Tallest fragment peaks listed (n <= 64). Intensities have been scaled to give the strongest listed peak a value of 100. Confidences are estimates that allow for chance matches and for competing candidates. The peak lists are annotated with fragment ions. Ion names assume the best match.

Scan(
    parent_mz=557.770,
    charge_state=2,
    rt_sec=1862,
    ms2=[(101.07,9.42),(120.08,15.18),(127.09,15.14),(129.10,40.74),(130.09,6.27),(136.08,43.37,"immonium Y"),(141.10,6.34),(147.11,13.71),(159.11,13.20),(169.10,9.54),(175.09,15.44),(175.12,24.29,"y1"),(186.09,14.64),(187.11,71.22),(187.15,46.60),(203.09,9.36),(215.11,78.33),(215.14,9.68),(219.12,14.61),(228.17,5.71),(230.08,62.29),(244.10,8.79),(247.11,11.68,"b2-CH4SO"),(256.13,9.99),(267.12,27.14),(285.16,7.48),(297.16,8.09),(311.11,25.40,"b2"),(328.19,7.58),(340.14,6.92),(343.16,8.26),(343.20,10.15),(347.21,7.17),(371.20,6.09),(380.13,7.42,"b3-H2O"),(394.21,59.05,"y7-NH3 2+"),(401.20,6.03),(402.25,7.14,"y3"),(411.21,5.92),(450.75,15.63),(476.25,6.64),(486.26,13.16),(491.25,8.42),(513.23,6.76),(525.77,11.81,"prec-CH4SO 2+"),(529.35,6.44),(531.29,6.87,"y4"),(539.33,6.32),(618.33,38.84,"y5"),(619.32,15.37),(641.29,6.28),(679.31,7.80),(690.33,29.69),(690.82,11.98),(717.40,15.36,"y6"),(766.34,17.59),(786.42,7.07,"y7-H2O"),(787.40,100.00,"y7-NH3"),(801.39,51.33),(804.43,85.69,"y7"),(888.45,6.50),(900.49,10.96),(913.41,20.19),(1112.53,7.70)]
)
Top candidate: YM[+15.9949]SVSEINR
Match confidence: 99%
Runners-up: n/a
Modifications: oxidation on M2; Elemental formula: C46H75N13O17S; Monoisotopic mass: 1113.5125 Da; Bonds covered: 6 of 8; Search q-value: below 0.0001; Measured neutral mass: 1113.525 Da; Order not shown by the fragments: Y1-M2, I7-N8

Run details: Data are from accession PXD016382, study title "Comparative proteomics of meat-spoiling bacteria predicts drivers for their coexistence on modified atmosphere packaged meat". Experimental condition: material: bacterial cells; medium: meat simulation medium; time: exponential growth phase. enzyme=trypsin. Acquired on Q Exactive HF-X with HCD.